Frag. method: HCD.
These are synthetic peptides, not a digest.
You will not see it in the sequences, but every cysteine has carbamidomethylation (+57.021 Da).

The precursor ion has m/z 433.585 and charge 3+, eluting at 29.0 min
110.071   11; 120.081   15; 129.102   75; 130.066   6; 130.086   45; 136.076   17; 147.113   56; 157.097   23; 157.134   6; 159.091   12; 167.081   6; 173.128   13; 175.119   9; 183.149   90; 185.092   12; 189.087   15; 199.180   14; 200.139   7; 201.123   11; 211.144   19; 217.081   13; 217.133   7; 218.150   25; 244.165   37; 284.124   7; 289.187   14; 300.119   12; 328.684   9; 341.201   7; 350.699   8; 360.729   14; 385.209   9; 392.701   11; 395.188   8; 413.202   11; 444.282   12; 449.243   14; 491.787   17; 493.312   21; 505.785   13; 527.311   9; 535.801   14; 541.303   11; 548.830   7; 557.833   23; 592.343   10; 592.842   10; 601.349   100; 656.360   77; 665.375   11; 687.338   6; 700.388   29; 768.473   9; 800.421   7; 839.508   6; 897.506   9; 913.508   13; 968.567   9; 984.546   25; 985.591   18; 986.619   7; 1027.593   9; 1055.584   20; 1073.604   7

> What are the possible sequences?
{"PSESNLRLLAAK": "confident, 99%"}

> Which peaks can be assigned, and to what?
{"129.102": "y(1)-H2O", "130.086": "y(1)-NH3", "147.113": "y(1)", "157.097": "a(2)", "167.081": "b(2)-H2O", "185.092": "b(2)", "200.139": "y(2)-H2O", "201.123": "y(2)-NH3", "218.150": "y(2)", "289.187": "y(3)", "392.701": "b(7)++", "449.243": "b(8)++", "493.312": "y(9)++", "505.785": "b(9)++", "541.303": "b(10)++", "548.830": "y(10)-H2O++", "557.833": "y(10)++", "592.343": "y(11)-H2O++", "592.842": "y(11)-NH3++", "601.349": "y(11)++"}

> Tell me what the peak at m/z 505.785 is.
That's b(9)++ at m/z 505.785, in other words the first 9 residues (PSESNLRLL), charge 2+.